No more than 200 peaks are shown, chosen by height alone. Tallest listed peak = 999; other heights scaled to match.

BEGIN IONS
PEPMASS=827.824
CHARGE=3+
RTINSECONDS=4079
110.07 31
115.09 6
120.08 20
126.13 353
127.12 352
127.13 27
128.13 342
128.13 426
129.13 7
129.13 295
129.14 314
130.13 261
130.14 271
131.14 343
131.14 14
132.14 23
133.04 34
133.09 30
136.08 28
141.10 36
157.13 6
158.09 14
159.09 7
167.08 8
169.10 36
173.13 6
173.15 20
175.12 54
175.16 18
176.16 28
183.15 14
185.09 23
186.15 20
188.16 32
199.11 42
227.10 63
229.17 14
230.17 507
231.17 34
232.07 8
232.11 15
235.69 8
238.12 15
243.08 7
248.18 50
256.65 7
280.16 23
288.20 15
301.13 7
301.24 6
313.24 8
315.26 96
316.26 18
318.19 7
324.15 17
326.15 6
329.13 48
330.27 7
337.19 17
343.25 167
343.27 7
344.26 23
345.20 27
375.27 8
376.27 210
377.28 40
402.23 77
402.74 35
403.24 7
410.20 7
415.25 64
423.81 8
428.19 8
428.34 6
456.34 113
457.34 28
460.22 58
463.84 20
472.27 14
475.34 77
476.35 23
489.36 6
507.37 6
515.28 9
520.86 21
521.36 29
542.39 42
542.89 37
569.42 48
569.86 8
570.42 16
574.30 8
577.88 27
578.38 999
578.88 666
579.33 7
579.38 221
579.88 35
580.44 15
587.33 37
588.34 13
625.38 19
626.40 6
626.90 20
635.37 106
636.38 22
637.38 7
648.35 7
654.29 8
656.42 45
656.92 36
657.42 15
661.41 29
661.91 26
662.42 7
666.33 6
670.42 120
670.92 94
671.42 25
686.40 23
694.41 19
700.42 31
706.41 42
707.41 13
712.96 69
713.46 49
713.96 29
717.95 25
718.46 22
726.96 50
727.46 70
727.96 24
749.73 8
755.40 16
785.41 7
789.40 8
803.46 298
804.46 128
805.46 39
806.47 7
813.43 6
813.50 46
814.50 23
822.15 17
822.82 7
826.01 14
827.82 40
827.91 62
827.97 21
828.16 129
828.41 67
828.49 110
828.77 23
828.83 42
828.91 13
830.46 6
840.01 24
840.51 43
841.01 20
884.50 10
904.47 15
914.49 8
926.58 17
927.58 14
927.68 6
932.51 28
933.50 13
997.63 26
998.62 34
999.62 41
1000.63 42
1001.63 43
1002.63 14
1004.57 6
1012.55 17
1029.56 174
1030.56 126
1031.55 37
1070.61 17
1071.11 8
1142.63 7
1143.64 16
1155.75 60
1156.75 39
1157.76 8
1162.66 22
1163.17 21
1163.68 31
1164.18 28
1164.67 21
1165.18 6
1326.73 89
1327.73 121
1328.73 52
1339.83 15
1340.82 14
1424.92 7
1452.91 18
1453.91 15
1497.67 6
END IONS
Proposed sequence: [TMT6plex]-IIIK[TMT6plex]NDPSLPEPAC[Carbamidomethyl]VK[TMT6plex]
Reliability: 99%
Share of listed intensity explained: 80%
Bond coverage: 15 of 15
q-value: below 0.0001
From protein: Asparagine--tRNA ligase, cytoplasmic (Nars1, Q8BP47)
Precursor neutral mass: 2480.450 Da
Residues whose order the peaks leave open: none
Explained peaks:
| m/z | ion |
|---|---|
| 578.38 | b_6^2 |
| 578.88 | b_6^2 13C |
| 230.17 | tag ion |
| 128.13 | tag reporter |
| 126.13 | tag reporter |
| 127.12 | tag reporter |
| 131.14 | tag reporter |
| 128.13 | tag reporter |
| 129.14 | tag reporter |
| 803.46 | y_5 |
| 129.13 | tag reporter |
| 130.14 | tag reporter |
| 130.13 | tag reporter |
| 579.38 | b_6^2 13C2 |
| 376.27 | y_1 |
| 1029.56 | y_7 |
| 343.25 | b_1 |
| 804.46 | y_5 13C |
| 1030.56 | y_7 13C |
| 1327.73 | y_10 13C |
| 670.42 | b_8^2 |
| 456.34 | b_2 |
| 635.37 | y_3 |
| 315.26 | a_1 |
| 670.92 | b_8^2 13C |
| 1326.73 | y_10 |
| 475.34 | y_2 |
| 402.23 | y_5^2 |
| 727.46 | b_9^2 13C |
| 227.10 | internal-PE |
| 1155.75 | b_6 |
| 1328.73 | y_10 13C2 |
| 726.96 | b_9^2 |
| 329.13 | internal-PAC[Carbamidomethyl] |
| 569.42 | b_3 |
| 840.51 | b_11^2 13C |
| 706.41 | y_4 |
| 199.11 | internal-PE-28 |
| 377.28 | y_1 13C |
| 805.46 | y_5 13C2 |
| 1156.75 | b_6 13C |
| 1031.55 | y_7 13C2 |
| 587.33 | internal-K[TMT6plex]ND |
| 169.10 | internal-PA |
| 141.10 | internal-PA-28 |
| 579.88 | b_6^2 13C3 |
| 402.74 | y_5^2 13C |
| 133.04 | imm(C(cam)) |
| 231.17 | tag ion 13C |
| 700.42 | internal-IK[TMT6plex]ND |
| 661.41 | b_8-18^2 |
| 932.51 | y_6 |
| 457.34 | b_2 13C |
| 345.20 | y_4-17^2 |
| 127.13 | tag reporter |
| 661.91 | b_8-18^2 13C |
| 671.42 | b_8^2 13C2 |
| 717.95 | b_9-18^2 |
| 840.01 | b_11^2 |
| 727.96 | b_9^2 13C2 |
| 476.35 | y_2 13C |
| 185.09 | internal-PS |
| 344.26 | b_1 13C |
| 132.14 | tag reporter 13C |
| 636.38 | y_3 13C |
| 718.46 | b_9-18^2 13C |
| 520.86 | b_5^2 |
| 626.90 | b_7^2 |
| 463.84 | b_4^2 |
| 841.01 | b_11^2 13C2 |
| 316.26 | a_1 13C |
| 1452.91 | b_9 |
| 822.15 | precursor-17^3 |
| 324.15 | internal-PEP |
| 570.42 | b_3 13C |
| 1339.83 | b_8 |
| 1453.91 | b_9 13C |
| 131.14 | tag reporter |
| 1340.82 | b_8 13C |
| 933.50 | y_6 13C |
| 707.41 | y_4 13C |
| 588.34 | internal-K[TMT6plex]ND 13C |
| 515.28 | y_7^2 |
| 569.86 | b_6-17^2 |
| 428.19 | internal-PAC[Carbamidomethyl]V |
| 1157.76 | b_6 13C2 |
| 914.49 | y_6-18 |
| 167.08 | internal-PS-18 |
| 654.29 | internal-PEPAC[Carbamidomethyl]V |
| 232.07 | internal-AC[Carbamidomethyl] |
| 318.19 | y_3^2 |
| 662.42 | b_8-18^2 13C2 |
| 403.24 | y_5^2 13C2 |
| 1142.63 | y_8 |
| 1424.92 | a_9 |
| 129.13 | tag reporter |
| 637.38 | y_3 13C2 |
| 1004.57 | y_14-18^2 |
| 428.34 | a_2 |

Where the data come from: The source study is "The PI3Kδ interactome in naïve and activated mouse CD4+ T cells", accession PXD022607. Organism(s): Mus musculus. Recorded for this sample: material: CD4+ T cell blasts; extract: streptavidin affinity purification; mixed: p110δ-AviTag vs control pull-down, unstimulated vs TCR-stimulated. The protease used was trypsin. Instrument: Q Exactive Plus, HCD.